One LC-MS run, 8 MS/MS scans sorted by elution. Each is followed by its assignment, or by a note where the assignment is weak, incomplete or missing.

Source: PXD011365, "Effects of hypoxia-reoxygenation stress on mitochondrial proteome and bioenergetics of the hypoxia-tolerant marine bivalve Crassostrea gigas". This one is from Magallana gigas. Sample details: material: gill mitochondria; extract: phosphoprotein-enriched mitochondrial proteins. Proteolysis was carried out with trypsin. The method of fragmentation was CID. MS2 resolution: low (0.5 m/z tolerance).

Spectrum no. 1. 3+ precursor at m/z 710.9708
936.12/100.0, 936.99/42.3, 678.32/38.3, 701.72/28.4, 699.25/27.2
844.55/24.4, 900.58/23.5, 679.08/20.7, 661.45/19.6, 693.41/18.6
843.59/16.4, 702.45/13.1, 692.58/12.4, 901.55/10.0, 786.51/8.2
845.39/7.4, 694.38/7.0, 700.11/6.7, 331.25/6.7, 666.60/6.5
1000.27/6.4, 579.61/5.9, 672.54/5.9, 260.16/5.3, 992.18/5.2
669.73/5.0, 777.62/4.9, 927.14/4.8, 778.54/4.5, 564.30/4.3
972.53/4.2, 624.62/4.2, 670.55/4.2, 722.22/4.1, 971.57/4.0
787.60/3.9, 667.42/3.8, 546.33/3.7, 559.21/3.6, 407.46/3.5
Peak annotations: {"y6": 661.45, "y11^2+": 678.32, "y13^2+": 786.51, "y15^2+": 900.58, "y17^2+": 1000.27, "b3": 331.25, "b5": 559.21, "y16^2+ or b16^2+": 936.12}
Best hit: MQALDQSTC[Carbamidomethyl]HC[Carbamidomethyl]HC[Carbamidomethyl]PSGLK with an M+1 precursor - 0.99
Bond coverage: 5 of 17

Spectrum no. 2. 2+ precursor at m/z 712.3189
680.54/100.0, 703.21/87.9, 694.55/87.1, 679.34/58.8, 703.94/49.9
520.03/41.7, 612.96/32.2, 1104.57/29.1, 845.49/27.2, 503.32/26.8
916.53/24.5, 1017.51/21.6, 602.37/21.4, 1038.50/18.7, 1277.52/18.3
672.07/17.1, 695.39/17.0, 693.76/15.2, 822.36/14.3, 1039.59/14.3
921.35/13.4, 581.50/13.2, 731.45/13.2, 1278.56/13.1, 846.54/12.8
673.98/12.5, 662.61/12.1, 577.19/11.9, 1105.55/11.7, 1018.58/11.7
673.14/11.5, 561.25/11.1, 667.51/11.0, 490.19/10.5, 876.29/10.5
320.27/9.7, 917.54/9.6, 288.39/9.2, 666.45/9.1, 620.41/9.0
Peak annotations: {"y4": 503.32, "y5": 602.37, "y6": 731.45, "y7": 845.49, "y8": 916.53, "y9": 1017.51, "y10": 1104.57, "b7": 822.36, "b8": 921.35, "b11": 1277.52, "b4-H2O": 490.19, "b5-H2O": 561.25, "prec-H2O^2+": 703.21, "y7 iso1": 846.54, "y8 iso1": 917.54, "y9 iso1": 1018.58, "y10 iso1": 1105.55, "b11 iso1": 1278.56}
Best hit: [Carbamidomethyl]-M[Oxidation]DSTANEVEQVK - 0.75 or something unlisted - 0.25

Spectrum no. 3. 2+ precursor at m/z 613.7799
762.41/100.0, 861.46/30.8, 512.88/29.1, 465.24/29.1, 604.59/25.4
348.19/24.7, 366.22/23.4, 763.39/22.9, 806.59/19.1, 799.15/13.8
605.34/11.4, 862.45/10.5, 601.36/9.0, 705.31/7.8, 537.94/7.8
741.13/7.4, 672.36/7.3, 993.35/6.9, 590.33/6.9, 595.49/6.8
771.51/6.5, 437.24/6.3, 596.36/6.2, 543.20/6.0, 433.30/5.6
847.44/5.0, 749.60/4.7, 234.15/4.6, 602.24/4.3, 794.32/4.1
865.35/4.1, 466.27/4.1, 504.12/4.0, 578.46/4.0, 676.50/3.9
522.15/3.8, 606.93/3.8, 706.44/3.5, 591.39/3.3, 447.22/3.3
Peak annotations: {"y2": 234.15, "y4": 433.30, "y6": 705.31, "y7": 762.41, "y8": 861.46, "y9^2+": 512.88, "b3": 366.22, "b4": 465.24, "b5": 522.15, "b7": 794.32, "b8": 865.35, "b9": 993.35, "b3-H2O": 348.19, "b4-H2O": 447.22, "b8-H2O": 847.44, "a4": 437.24, "prec-H2O^2+": 604.59, "b4 iso1": 466.27, "y6 iso1": 706.44, "y7 iso1": 763.39, "y8 iso1": 862.45}
Best hit: DSYVGE[Methyl]EAQSK - 0.45 or DSYVGEE[Methyl]AQSK - 0.45
The fragments leave the site open.

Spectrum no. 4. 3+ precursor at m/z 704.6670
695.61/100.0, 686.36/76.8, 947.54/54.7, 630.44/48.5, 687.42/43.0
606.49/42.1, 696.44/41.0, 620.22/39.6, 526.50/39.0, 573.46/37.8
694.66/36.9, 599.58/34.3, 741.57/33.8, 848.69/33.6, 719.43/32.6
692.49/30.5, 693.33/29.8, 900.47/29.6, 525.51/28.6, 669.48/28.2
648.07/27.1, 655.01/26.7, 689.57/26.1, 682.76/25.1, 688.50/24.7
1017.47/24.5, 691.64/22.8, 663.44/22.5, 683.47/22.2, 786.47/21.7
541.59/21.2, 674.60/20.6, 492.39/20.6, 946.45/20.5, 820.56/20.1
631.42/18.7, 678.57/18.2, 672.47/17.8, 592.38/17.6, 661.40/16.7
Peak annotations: {"y5": 630.44, "y7": 786.47, "b8^2+": 492.39, "b9^2+": 541.59, "b10^2+": 606.49, "b12^2+": 692.49, "b15^2+": 848.69, "b11-H2O^2+": 655.01, "b12-H2O^2+": 683.47, "y5 iso1": 631.42}
Best hit: THKEQDEDVEN[Deamidated]GVNVLER - 0.40 or THKEQ[Deamidated]DEDVENGVNVLER - 0.05 or something unlisted - 0.55
The fragments leave the site open.

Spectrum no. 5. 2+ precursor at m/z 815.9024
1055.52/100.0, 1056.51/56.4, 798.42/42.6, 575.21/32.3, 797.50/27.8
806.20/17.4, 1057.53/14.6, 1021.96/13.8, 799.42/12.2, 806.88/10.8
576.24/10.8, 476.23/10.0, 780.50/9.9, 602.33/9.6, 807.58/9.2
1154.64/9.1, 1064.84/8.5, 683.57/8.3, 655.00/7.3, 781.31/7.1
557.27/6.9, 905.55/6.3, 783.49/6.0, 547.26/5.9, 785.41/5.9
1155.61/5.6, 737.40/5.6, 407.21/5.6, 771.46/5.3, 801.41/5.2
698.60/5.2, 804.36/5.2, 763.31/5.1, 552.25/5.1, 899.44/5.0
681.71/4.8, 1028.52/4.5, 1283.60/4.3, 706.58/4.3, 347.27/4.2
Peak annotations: {"y5": 602.33, "y9": 1055.52, "y10": 1154.64, "y12^2+": 706.58, "b3": 347.27, "b4": 476.23, "b5": 575.21, "b7": 785.41, "b8": 899.44, "b9": 1028.52, "b5-H2O": 557.27, "a5": 547.26, "prec-H2O^2+": 806.20, "b5 iso1": 576.24, "y9 iso1": 1056.51, "y10 iso1": 1155.61}
Best hit: M[Oxidation]AQEVPINEPWTAK with an M+1 precursor - 0.99
Bond coverage: 7 of 13

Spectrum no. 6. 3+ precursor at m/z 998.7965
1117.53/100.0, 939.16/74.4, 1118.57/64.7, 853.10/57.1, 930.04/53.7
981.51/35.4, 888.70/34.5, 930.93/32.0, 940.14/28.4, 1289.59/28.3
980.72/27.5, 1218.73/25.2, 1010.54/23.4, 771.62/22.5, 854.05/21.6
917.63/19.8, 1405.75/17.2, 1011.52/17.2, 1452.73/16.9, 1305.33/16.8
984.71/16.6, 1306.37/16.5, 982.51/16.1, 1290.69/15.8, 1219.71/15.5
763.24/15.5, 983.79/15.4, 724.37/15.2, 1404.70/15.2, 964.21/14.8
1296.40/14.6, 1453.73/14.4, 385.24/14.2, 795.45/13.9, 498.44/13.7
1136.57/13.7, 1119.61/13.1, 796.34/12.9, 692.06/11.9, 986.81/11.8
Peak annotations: {"y10": 1117.53, "y11": 1218.73, "y12": 1289.59, "y13": 1404.70, "y14^2+": 771.62, "y17^2+": 964.21, "y24^2+": 1305.33, "b3": 385.24, "b4": 498.44, "b6": 724.37, "b9": 1010.54, "b13": 1452.73, "b14^2+": 795.45, "b15^2+": 853.10, "b16^2+": 888.70, "b17^2+": 939.16, "b17-H2O^2+": 930.04, "b9 iso1": 1011.52, "y10 iso1": 1118.57, "y11 iso1": 1219.71, "y12 iso1": 1290.69, "b13 iso1": 1453.73}
Best hit: RLDLPEGNDGWQAHDATPQEASEGIMR with an M+1 precursor - 0.85 or something unlisted - 0.15
Bond coverage: 10 of 26

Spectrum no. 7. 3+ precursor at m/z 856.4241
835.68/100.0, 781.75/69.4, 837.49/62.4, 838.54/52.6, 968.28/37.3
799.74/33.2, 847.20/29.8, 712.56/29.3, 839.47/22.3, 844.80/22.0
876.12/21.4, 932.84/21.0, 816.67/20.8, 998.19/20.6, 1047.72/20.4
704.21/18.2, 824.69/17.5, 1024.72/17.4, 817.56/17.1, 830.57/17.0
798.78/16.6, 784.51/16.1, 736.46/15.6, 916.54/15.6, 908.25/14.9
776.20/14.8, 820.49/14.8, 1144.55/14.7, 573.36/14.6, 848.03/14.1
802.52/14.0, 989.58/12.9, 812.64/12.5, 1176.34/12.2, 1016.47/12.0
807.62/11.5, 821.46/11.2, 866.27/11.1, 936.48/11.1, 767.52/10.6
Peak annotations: {"y5": 573.36, "y6": 736.46, "y7": 837.49, "y8": 936.48, "y12^2+": 712.56, "y15^2+": 876.12, "y16^2+": 932.84, "y17^2+": 968.28, "y18^2+": 1024.72, "y20^2+": 1176.34, "b9": 1016.47, "b10": 1144.55, "b14^2+": 816.67, "b15^2+": 866.27, "b16^2+": 916.54, "b17^2+": 998.19, "b18^2+": 1047.72, "y7-NH3": 820.49, "b14-H2O^2+": 807.62}
Best hit: DTC[Carbamidomethyl]E[Methyl]IAIQAQPDKFVTYVNGQR - 0.50 or D[Methyl]TC[Carbamidomethyl]EIAIQAQPDKFVTYVNGQR - 0.35
The fragments leave the site open.

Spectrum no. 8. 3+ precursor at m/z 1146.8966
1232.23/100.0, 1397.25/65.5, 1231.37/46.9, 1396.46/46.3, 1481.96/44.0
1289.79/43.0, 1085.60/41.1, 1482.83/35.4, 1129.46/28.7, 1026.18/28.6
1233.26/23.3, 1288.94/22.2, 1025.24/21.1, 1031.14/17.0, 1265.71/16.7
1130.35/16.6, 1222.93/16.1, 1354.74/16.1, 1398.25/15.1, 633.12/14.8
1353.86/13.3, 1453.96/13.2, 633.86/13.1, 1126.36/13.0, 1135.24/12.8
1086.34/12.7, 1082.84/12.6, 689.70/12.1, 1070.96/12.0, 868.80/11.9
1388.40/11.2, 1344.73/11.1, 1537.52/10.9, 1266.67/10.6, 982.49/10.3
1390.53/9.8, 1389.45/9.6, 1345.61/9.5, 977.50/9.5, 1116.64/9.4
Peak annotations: {"y11": 1265.71, "y15^2+": 868.80, "y18^2+": 1026.18, "y19^2+": 1082.84, "y20^2+": 1126.36, "y22^2+": 1231.37, "y23^2+": 1288.94, "y25^2+": 1396.46, "y27^2+": 1481.96, "y29^3+": 1085.60, "b9": 977.50, "b19^2+ or y28^3+": 1031.14, "y11 iso1": 1266.67}
Best hit: GQYQGLSQDPNSLSNLDQDLPN[Deamidated]NMIHQVAIK - 0.35 or GQYQGLSQDPNSLSNLDQDLPNN[Deamidated]MIHQVAIK - 0.35 or GQYQGLSQDPNSLSNLDQDLPNNMIHQ[Deamidated]VAIK - 0.15 or something unlisted - 0.15
The fragments leave the site open.